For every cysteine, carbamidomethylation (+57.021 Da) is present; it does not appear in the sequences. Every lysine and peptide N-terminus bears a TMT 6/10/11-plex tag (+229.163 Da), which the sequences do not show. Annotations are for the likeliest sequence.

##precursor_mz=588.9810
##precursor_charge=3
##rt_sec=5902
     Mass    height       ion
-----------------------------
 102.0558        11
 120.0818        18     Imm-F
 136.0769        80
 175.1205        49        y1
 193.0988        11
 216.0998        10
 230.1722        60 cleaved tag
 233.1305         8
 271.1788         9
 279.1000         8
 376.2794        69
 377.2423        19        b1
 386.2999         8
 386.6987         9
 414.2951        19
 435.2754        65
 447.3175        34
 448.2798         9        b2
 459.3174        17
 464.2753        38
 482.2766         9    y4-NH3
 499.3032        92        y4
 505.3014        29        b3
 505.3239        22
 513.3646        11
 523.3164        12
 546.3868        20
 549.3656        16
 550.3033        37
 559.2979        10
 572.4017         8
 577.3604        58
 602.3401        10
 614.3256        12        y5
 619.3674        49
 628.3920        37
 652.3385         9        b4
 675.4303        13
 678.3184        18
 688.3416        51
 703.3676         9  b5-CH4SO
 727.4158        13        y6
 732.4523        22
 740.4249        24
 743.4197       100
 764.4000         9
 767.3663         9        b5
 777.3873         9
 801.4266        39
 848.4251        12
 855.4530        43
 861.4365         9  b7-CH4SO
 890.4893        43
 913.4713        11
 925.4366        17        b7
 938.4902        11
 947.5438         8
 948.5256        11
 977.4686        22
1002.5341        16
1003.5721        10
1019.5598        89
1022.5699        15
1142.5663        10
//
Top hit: FAGM[Oxidation]DSAILDPLNR
Conf.: firm
Modifications: oxidation on M4 | Molecular formula: C74[13C]4H126N19[15N]O24S | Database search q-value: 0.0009 | Protein: Dihydropteroate synthase DHPS (Dhaf_0722, B8FW00) | Species: Desulfitobacterium hafniense

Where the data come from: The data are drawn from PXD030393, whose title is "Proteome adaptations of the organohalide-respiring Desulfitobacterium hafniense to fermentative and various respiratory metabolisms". The sample is from Desulfitobacterium hafniense DCB-2. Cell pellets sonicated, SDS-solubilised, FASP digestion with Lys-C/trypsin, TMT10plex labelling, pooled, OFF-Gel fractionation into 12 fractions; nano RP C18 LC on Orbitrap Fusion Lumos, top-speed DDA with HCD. Recorded for this sample: strain: DCB-2; material: cells; extract: OFF-Gel peptide fraction; fraction: 01. Proteolytic enzyme: trypsin. Measured on Orbitrap Fusion Lumos (HCD).